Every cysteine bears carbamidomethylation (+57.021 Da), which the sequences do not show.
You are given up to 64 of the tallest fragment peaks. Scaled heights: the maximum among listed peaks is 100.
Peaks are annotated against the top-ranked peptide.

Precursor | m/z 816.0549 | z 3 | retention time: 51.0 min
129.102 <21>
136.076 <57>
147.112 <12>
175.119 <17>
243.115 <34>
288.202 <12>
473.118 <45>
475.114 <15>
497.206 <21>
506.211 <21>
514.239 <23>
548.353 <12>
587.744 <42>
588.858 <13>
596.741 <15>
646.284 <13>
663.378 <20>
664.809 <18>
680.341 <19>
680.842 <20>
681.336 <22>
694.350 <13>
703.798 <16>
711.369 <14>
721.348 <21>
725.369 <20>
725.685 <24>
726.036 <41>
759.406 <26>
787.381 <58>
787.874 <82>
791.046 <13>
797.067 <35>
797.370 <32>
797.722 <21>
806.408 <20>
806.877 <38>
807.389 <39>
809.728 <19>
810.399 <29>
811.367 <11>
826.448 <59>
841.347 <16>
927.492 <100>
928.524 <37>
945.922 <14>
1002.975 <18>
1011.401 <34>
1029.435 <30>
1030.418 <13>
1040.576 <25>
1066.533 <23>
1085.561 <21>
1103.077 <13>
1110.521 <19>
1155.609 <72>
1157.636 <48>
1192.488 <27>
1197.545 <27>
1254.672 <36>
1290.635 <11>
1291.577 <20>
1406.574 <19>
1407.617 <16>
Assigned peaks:
| m/z | ion |
|---|---|
| 175.12 | y_1 +R |
| 288.20 | y_2 +I |
| 548.35 | y_4 +FI |
| 663.38 | y_5 +D |
| 826.45 | y_6 +Y |
| 927.49 | y_7 +T |
| 1040.58 | y_8 +I |
| 1155.61 | y_9 +D |
| 1254.67 | y_10 +V |
| 514.24 | b_4 |
| 841.35 | b_7 +PDD |
| 1029.44 | b_9 +ST |
| 1192.49 | b_10 +Y |
| 596.74 | b_10^2 |
| 1291.58 | b_11 +V |
| 646.28 | b_11^2 |
| 1406.57 | b_12 +D |
| 703.80 | b_12^2 |
| 497.21 | b_4-NH3 |
| 1011.40 | b_9-H2O |
| 506.21 | b_9-H2O^2 |
| 587.74 | b_10-H2O^2 |
| 136.08 | Y immonium |
Best hit: RNENPDDSTYVDITYDFIIR
P(correct): 99%
Alternatives: none in contention
Modified residues: none
Elemental formula: C107H160N28O38
Neutral mass: 2445.143 Da

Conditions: Sample details: run type: standard. Peptides were fragmented with HCD. Source: synthetic peptides.